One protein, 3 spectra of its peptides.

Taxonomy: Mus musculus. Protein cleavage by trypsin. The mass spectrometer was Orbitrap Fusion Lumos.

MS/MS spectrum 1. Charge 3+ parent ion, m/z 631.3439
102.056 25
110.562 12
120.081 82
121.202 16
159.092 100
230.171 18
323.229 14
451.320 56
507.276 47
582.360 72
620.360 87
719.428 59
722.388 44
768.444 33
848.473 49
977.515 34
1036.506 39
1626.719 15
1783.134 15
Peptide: (+304.21)-SDLVEEFWMK(+304.21)
Reliability: firm
Not ruled out: none in contention
Peak assignments: 102.056 imm E, 120.081 imm F, 159.092 imm W, 451.320 y1, 507.276 b2, 582.360 y2, 620.360 b3, 719.428 b4, 768.444 y3, 848.473 b5, 977.515 b6

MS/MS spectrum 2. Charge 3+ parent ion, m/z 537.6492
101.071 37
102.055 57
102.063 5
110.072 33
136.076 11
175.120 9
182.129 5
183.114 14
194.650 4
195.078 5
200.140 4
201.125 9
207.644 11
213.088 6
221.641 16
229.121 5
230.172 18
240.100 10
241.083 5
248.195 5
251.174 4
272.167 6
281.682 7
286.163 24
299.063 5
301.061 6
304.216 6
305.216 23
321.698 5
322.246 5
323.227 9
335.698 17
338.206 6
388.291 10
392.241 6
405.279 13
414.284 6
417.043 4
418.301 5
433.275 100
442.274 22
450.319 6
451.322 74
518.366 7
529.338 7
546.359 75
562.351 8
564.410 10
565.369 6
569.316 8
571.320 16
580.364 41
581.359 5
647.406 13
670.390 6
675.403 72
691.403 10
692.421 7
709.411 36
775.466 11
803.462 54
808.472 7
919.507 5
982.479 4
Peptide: (+304.21)-QLEQVEEK(+304.21)
Reliability: firm
Not ruled out: none in contention
Peak assignments: 101.071 imm Q, 102.055 imm E, 201.125 int(VE-CO), 229.121 int(VE), 281.682 y2-H2O++, 305.216 tag ion, 405.279 a1, 433.275 b1, 451.322 y1, 518.366 a2, 529.338 b2-NH3, 546.359 b2, 562.351 y2-H2O, 580.364 y2, 647.406 a3, 675.403 b3, 691.403 y3-H2O, 709.411 y3, 775.466 a4, 803.462 b4, 808.472 y4, 919.507 y5-NH3

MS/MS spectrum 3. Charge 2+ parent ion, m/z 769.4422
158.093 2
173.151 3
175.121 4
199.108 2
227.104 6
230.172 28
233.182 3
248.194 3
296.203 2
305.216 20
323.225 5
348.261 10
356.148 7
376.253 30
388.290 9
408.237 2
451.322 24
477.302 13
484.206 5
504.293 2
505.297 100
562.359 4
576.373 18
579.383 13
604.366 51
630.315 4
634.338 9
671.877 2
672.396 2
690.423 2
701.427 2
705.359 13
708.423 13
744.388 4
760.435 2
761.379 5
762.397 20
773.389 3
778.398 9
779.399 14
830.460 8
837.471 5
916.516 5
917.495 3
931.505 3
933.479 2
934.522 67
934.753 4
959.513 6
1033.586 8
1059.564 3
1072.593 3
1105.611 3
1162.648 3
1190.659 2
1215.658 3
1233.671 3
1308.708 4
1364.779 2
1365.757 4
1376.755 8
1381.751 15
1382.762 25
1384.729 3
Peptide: (+304.21)-AEVPEEQK(+304.21)
Reliability: firm
Not ruled out: none in contention
Peak assignments: 199.108 int(PE-CO), 227.104 int(PE), 305.216 tag ion, 348.261 a1, 356.148 int(PEE), 376.253 b1, 451.322 y1, 477.302 a2, 484.206 int(PEEQ), 505.297 b2, 562.359 y2-NH3, 576.373 a3, 579.383 y2, 604.366 b3, 690.423 y3-H2O, 701.427 b4, 708.423 y3, 760.435 prec-H2O++, 830.460 b5, 837.471 y4, 916.516 y5-H2O, 917.495 y5-NH3, 931.505 a6, 934.522 y5, 959.513 b6, 1033.586 y6, 1162.648 y7

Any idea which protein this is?
[F-actin]-monooxygenase MICAL3 (Mical3, Q8CJ19).